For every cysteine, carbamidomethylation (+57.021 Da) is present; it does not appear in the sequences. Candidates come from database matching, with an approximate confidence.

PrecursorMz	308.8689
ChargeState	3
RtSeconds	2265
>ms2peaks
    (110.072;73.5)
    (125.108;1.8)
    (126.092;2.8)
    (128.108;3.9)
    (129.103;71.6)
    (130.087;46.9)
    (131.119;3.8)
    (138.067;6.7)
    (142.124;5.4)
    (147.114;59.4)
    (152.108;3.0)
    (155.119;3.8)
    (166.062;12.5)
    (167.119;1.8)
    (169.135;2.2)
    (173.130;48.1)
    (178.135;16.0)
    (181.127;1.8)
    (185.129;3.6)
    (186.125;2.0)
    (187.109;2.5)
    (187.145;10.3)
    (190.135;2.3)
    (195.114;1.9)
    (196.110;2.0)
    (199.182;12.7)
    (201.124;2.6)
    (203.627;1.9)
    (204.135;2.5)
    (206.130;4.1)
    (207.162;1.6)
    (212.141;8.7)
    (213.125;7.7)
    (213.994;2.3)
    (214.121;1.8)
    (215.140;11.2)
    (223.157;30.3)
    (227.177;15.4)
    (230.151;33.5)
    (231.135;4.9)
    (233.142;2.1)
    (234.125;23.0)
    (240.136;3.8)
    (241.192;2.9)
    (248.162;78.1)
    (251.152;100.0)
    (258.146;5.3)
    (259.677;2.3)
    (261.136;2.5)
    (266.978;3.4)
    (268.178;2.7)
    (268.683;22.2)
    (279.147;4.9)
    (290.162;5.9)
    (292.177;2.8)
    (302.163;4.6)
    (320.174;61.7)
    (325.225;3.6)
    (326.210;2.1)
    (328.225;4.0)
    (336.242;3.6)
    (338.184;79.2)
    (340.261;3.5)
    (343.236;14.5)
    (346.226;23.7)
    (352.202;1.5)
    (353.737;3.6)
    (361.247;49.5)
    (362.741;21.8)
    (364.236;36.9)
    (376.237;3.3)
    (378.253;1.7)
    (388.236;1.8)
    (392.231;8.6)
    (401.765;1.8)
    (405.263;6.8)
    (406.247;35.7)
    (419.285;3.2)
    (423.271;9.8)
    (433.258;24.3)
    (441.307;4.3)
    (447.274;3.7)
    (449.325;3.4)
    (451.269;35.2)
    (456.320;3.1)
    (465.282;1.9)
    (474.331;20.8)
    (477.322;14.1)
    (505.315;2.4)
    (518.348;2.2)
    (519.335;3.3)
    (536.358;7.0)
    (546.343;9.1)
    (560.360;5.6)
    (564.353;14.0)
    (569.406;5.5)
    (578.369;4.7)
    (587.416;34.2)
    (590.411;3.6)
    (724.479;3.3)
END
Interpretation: SLHLLLTK
Reliability: 0.99
Other possibilities: nothing close
Elemental formula: C43H77N11O11
Monoisotopic mass: 923.5804 Da
Error: +4.8 ppm
Intensity explained: 77%
Bonds covered: 7 of 7
Protein match: Popeye domain-containing protein 2 (POPDC2, Q9HBU9)
Precursor neutral mass: 923.585 Da
Fragment annotation: 110.072 -> imm H, 129.103 -> y1-H2O, 130.087 -> y1-NH3, 147.114 -> y1, 173.130 -> a2, 181.127 -> y3²⁺, 187.145 -> internal LT-CO, 199.182 -> internal LL-CO, 201.124 -> b2, 215.140 -> internal LT, 223.157 -> internal LH-CO, 227.177 -> internal LL, 230.151 -> y2-H2O, 231.135 -> y2-NH3, 248.162 -> y2, 251.152 -> internal LH, 320.174 -> b3-H2O, 328.225 -> internal LLT, 338.184 -> b3, 340.261 -> internal LLL, 343.236 -> y3-H2O, 353.737 -> y6-H2O²⁺, 361.247 -> y3, 362.741 -> y6²⁺, 364.236 -> internal LHL, 419.285 -> y7²⁺, 423.271 -> a4, 433.258 -> b4-H2O, 441.307 -> internal LLLT, 451.269 -> b4, 456.320 -> y4-H2O, 474.331 -> y4, 477.322 -> internal LHLL, 536.358 -> a5, 546.343 -> b5-H2O, 564.353 -> b5, 569.406 -> y5-H2O, 587.416 -> y5, 724.479 -> y6

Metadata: organism=Homo sapiens. The digesting enzyme was trypsin. Fragmentation: HCD.